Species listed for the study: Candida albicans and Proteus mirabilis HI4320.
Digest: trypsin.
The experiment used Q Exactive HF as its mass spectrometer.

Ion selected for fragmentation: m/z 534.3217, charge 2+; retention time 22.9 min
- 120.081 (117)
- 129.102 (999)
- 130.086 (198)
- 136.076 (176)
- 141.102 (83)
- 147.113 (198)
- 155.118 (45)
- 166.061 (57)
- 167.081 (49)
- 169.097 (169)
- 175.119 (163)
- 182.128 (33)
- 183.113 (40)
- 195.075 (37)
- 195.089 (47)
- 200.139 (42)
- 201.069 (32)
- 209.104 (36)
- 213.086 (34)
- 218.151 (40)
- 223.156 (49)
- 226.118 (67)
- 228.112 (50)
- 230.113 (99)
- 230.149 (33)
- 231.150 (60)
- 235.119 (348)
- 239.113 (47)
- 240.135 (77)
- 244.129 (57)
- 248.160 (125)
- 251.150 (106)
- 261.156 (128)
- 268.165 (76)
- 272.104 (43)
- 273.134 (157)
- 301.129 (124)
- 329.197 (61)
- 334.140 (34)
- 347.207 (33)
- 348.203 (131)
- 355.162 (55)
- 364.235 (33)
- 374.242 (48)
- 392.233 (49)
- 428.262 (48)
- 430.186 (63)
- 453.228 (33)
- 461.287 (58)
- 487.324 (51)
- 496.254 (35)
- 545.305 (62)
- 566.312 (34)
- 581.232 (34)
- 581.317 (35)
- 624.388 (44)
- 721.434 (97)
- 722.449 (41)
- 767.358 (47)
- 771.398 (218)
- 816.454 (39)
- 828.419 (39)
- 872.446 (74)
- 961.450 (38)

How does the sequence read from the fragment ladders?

The precursor's neutral mass is 1066.629 Da, given m/z 534.3217 and charge 2+.

Stepping through the y ions from the C-terminus, beginning from water plus a proton (19.018):
y1 147.113: +128.095 = K
y2 261.156: +114.043 = N
y3 374.242: +113.086 = L/I
y4 487.324: +113.082 = L/I
y5 624.388: +137.064 = H
y6 721.434: +97.046 = P
Gap from the last y ion to MH+: 346.20 = an unresolved gap

Take a proton (1.007) as the start and read the b series from the N-terminus:
b2 200.139: +199.132 = a gap (could be A + K, in either order)
b3 347.207: +147.068 = F
b5 581.317: +234.110 = a gap (could be A + Y, or F + S, or H + P, in either order)

Result: [199.132 Da]FPHLLNK, incomplete where a mass is shown. Leu and Ile weigh the same, so both are written L.

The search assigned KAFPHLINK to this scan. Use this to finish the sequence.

Gap 199.132 -> KA (199.132)
Its calculated mass is 1066.629 Da, and the precursor gives 1066.629.

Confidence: 0.99
Peak identities: {"120.081": "immonium F", "129.102": "y1-H2O", "130.086": "y1-NH3", "147.113": "y1", "182.128": "b2-H2O", "183.113": "b2-NH3", "200.139": "b2", "244.129": "y2-NH3", "261.156": "y2", "329.197": "b3-H2O", "347.207": "b3", "348.203": "int. PHL", "364.235": "int. HLI", "374.242": "y3", "461.287": "int. PHLI", "487.324": "y4", "581.317": "b5", "624.388": "y5", "721.434": "y6"}